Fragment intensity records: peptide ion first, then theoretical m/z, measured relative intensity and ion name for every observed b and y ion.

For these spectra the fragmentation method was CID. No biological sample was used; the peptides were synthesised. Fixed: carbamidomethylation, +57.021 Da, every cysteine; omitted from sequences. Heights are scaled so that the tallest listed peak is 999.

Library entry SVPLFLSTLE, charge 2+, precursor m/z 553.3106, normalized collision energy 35
187.108 8 b2
261.145 17 y2
284.160 13 b3
362.192 13 y3
397.245 17 b4
449.224 755 y4
544.313 348 b5
562.308 115 y5
657.397 999 b6
709.377 40 y6
744.429 15 b7
822.461 2 y7
845.477 6 b8
919.513 31 y8
958.561 21 b9

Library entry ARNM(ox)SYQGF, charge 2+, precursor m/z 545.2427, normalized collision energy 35
166.086 130 y1
223.108 456 y2
228.146 36 b2
245.116 2 b4^2
342.188 11 b3
351.166 227 y3
370.163 30 b6^2
434.193 308 b7^2
462.703 526 b8^2
489.224 135 b4
509.724 13 y8^2
514.230 146 y4
576.256 141 b5
601.262 54 y5
739.319 646 b6
748.297 9 y6
862.340 60 y7
867.378 999 b7
924.399 167 b8
1018.441 1 y8

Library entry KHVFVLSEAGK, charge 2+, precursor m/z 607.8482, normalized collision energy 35
204.134 18 y2
246.127 5 y5^2
266.161 26 b2
275.171 28 y3
306.187 3 b5^2
352.203 14 y7^2
365.230 40 b3
404.214 10 y4
406.245 21 b7^2
475.271 26 y9^2
491.246 52 y5
512.298 24 b4
534.795 97 b10^2
543.801 999 y10^2
604.330 3 y6
611.366 6 b5
703.398 53 y7
724.450 29 b6
811.482 12 b7
850.467 176 y8
940.525 46 b8
949.535 161 y9
1011.562 23 b9
1068.584 41 b10
1086.594 107 y10

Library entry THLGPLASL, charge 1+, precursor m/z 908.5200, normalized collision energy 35
290.171 26 y3
352.198 75 b3
403.255 23 y4
409.219 84 b4
500.308 345 y5
506.272 18 b5
557.329 344 y6
619.356 156 b6
670.413 693 y7
690.393 999 b7
777.425 709 b8
807.472 76 y8

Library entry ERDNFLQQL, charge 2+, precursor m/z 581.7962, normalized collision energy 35
258.114 12 b4^2
260.160 311 y2
286.151 32 b2
331.648 3 b5^2
388.190 250 b6^2
388.219 250 y3
401.178 15 b3
452.220 190 b7^2
501.303 167 y4
515.221 100 b4
516.249 999 b8^2
648.372 41 y5
662.289 201 b5
762.414 12 y6
775.373 522 b6
877.441 38 y7
903.432 721 b7
1031.490 53 b8
1033.542 4 y8

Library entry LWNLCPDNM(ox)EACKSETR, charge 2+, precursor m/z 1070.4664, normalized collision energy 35
300.171 7 b2
405.209 22 y3
414.214 131 b3
490.727 7 y8^2
492.241 88 y4
527.298 99 b4
564.245 1 y9^2
620.336 76 y5
621.266 36 y10^2
678.780 10 y11^2
687.328 202 b5
727.306 82 y12^2
780.367 121 y6
784.381 17 b6
807.321 131 y13^2
851.404 155 y7
863.863 146 y14^2
868.365 5 b14^2
899.408 167 b7
920.885 307 y15^2
980.447 76 y8
1013.924 76 y16^2
1127.482 58 y9
1160.486 19 b9
1241.525 460 y10
1289.529 26 b10
1356.552 35 y11
1360.566 19 b11
1453.605 999 y12
1613.635 201 y13
1648.692 26 b13
1726.719 21 y14
1735.724 7 b14
1840.762 16 y15

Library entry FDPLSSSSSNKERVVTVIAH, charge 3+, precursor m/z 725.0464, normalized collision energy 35
227.114 29 y2
263.103 26 b2
320.195 2 y6^2
340.198 44 y3
360.155 28 b3
369.729 1 y7^2
439.266 11 y4
447.780 23 y8^2
473.239 51 b4
512.301 17 y9^2
540.314 38 y5
560.271 56 b5
576.348 12 y10^2
633.370 37 y11^2
640.294 31 b12^2
647.304 44 b6
676.886 109 y12^2
718.344 9 b13^2
734.336 17 b7
763.918 184 y14^2
767.878 20 b14^2
807.434 190 y15^2
817.413 49 b15^2
821.368 31 b8
850.950 999 y16^2
867.936 24 b16^2
894.552 21 y8
907.492 190 y17^2
908.400 69 b9
917.471 108 b17^2
956.018 665 y18^2
974.013 162 b18^2
1009.531 634 b19^2
1013.532 28 y19^2
1022.443 11 b10
1023.595 10 y9
1150.537 6 b11
1151.690 3 y10
1265.732 2 y11
1279.580 3 b12
1352.765 2 y12
1435.681 2 b13
1439.797 1 y13
1633.818 2 b15
1734.866 1 b16

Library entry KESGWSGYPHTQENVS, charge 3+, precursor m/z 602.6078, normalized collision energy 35
173.092 1 b3^2
205.118 5 y2
258.145 3 b2
319.161 2 y3
345.177 1 b3
366.669 2 b7^2
402.198 3 b4
407.688 1 y7^2
448.201 28 b8^2
448.204 28 y4
456.215 7 y8^2
496.727 7 b9^2
537.746 11 y9^2
565.257 11 b10^2
576.262 8 y5
588.278 11 b5
615.781 3 b11^2
675.310 2 b6
677.310 2 y6
679.810 16 b12^2
731.323 6 y13^2
732.331 6 b7
744.331 39 b13^2
774.839 3 y14^2
801.353 402 b14^2
839.361 21 y15^2
850.887 999 b15^2
895.394 12 b8
911.422 6 y8
1074.485 1 y9
1131.506 1 y10

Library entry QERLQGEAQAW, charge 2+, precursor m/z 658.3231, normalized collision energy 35
205.097 68 y1
258.108 34 b2
276.134 171 y2
328.180 2 b5^2
404.193 48 y3
414.210 29 b3
421.212 8 b7^2
475.230 120 y4
520.760 199 b9^2
527.294 69 b4
529.773 14 y9^2
556.278 999 b10^2
594.294 7 y10^2
604.273 11 y5
661.294 1 y6
712.374 17 b6
789.353 36 y7
841.416 210 b7
902.437 23 y8
912.453 133 b8
1040.512 230 b9
1058.538 29 y9
1111.549 101 b10
1187.580 2 y10

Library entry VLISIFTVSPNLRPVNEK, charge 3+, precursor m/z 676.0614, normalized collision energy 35
195.603 7 y3^2
213.160 40 b2
245.137 21 y4^2
276.155 11 y2
326.244 33 b3
390.198 38 y3
413.276 156 b4
428.256 13 y7^2
485.277 17 y8^2
489.267 19 y4
526.360 132 b5
533.804 469 y9^2
577.320 400 y10^2
586.320 40 y5
626.854 290 y11^2
742.421 113 y6
750.912 999 y13^2
769.459 26 b14^2
774.476 85 b7
807.454 204 y14^2
818.993 55 b15^2
855.505 80 y7
873.544 28 b8
876.014 81 b16^2
907.512 413 y16^2
940.536 70 b17^2
960.576 63 b9
964.054 20 y17^2
1057.629 3 b10
1066.600 6 y9
1153.632 14 y10
1252.701 16 y11

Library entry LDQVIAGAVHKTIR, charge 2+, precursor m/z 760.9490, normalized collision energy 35
229.118 9 b2
288.203 21 y2
357.177 103 b3
389.251 58 y3
441.269 31 y8^2
456.245 89 b4
476.788 31 y9^2
517.346 86 y4
533.330 87 y10^2
569.329 39 b5
582.864 60 y11^2
617.351 12 b12^2
640.366 54 b6
646.893 999 y12^2
654.405 208 y5
697.388 25 b7
704.407 50 y13^2
753.473 99 y6
768.425 17 b8
824.510 83 y7
867.493 25 b9
881.532 521 y8
952.569 592 y9
1004.552 44 b10
1065.653 328 y10
1132.647 60 b11
1164.721 52 y11
1233.695 16 b12
1292.780 7 y12
1346.779 41 b13
1407.807 1 y13

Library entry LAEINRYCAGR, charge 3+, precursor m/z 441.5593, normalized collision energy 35
152.092 1 y3^2
175.119 5 y1
185.128 104 b2
232.108 3 y4^2
232.140 3 y2
303.178 17 y3
313.639 3 y5^2
314.171 46 b3
349.203 240 b6^2
391.690 15 y6^2
427.255 34 b4
430.735 26 b7^2
448.711 89 y7^2
463.208 21 y4
505.253 90 y8^2
510.750 6 b8^2
541.298 12 b5
546.269 3 b9^2
569.775 999 y9^2
574.779 5 b10^2
605.293 277 y10^2
626.271 10 y5
697.399 40 b6
782.373 1 y6
860.462 1 b7